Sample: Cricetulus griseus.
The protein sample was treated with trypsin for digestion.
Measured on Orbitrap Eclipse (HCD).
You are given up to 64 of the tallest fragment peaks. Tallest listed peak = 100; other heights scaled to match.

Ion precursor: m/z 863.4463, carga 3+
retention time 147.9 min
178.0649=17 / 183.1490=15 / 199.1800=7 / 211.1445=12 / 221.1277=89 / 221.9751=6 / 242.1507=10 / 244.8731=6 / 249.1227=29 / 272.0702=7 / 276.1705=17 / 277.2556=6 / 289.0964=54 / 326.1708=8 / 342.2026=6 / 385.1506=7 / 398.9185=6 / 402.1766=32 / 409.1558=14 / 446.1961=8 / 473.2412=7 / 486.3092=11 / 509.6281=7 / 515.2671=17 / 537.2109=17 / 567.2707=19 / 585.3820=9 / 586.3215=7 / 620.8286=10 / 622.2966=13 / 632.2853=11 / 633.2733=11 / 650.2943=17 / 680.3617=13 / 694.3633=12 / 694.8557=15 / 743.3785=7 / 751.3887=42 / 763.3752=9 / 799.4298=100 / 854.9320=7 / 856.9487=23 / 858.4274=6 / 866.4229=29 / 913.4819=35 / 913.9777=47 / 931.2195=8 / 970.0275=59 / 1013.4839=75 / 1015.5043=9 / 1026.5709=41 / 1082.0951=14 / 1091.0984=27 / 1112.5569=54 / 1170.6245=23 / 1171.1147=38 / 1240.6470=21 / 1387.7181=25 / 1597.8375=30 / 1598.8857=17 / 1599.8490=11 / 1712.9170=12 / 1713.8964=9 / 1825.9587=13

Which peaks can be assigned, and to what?
799.43 is y13++ | 221.13 is a2 | 1013.48 is y8 | 970.03 is y16++ | 289.10 is internal C[+57.0215]Q | 1112.56 is y9 | 913.98 is y15++ iso1 | 751.39 is y6 | 1026.57 is y17++ | 913.48 is y15++ | 1597.84 is y13 | 866.42 is y7 | 249.12 is b2 | 1387.72 is y11 | 1170.62 is y19++ | 856.95 is y14++ | 1240.65 is y10 | 567.27 is y4 | 276.17 is internal FK | 515.27 is internal C[+57.0215]QLI | 650.29 is b5 | 537.21 is b4 | 183.15 is internal PI-CO | 1082.10 is y18-NH3++ | 409.16 is b3 | 622.30 is a5 | 680.36 is y5 | 1825.96 is y15 | 211.14 is internal PI | 694.36 is y11++ | 632.29 is b5-H2O | 633.27 is b5-NH3 | 486.31 is internal PIFK | 242.15 is internal QL | 620.83 is y10++ | 763.38 is b6 | 326.17 is internal LDP | 473.24 is internal DPIF | 342.20 is internal ILD

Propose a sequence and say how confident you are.
TFC[+57.0215]QLILDPIFKVFDAIMNFR
Reliability: 99%

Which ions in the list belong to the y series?
y4, y5, y6, y7, y8, y9, y10, y11, y13, y14, y15, y16, y17 and y19.

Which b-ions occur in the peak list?
b2, b3, b4, b5 and b6.

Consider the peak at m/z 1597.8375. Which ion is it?
The peak at m/z 1597.8375 is assigned to y13, which represents the last 13 residues (PIFKVFDAIMNFR), charge 1+.

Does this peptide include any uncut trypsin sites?
1, located after K12.